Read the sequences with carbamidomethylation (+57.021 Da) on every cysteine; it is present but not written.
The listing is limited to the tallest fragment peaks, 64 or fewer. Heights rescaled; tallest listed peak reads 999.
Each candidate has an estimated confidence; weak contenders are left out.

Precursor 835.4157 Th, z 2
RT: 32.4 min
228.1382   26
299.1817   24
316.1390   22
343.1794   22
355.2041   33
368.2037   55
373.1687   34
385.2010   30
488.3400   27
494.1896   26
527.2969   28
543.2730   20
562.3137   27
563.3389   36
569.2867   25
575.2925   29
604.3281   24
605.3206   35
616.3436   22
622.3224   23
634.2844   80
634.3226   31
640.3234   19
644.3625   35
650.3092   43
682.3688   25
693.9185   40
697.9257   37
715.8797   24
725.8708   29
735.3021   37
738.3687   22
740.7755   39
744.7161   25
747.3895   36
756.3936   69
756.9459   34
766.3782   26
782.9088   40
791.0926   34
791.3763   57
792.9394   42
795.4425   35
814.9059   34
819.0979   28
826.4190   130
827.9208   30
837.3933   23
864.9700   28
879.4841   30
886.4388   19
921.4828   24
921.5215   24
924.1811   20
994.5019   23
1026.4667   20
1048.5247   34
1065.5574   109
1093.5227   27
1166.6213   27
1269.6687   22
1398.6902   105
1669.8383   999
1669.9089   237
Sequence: SALMTTADLYDRQGK
Estimated probability: 90%
Modified residues: none | Molecular formula: C70H116N20O25S | Calculated mass: 1668.8141 Da | Matched intensity: 52% | Observed mass: 1668.817 Da | Residues the ladder does not order: S1-A2, Y10-K15
Peak identities: precursor at 1669.8383, precursor-H2O++ at 826.4190, y9 at 1065.5574, y12 at 1398.6902, y13++ at 756.3936, b8 at 791.3763, y14-H2O++ at 782.9088, y13-H2O++ at 747.3895, y9-NH3 at 1048.5247, y11++ at 634.3226, b4-H2O at 385.2010, y7 at 879.4841, y10-NH3++ at 575.2925, y6 at 766.3782, y8 at 994.5019, b9-H2O at 886.4388

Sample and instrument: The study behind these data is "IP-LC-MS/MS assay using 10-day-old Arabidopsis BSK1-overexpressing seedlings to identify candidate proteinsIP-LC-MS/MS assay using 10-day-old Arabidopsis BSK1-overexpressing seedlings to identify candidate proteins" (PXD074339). The sample was prepared from Arabidopsis thaliana. Sample conditions: material: seedlings; time: 10 days; extract: anti-GFP immunoprecipitation. Proteolysis was carried out with trypsin. Instrument = timsTOF Pro; fragmentation = CID.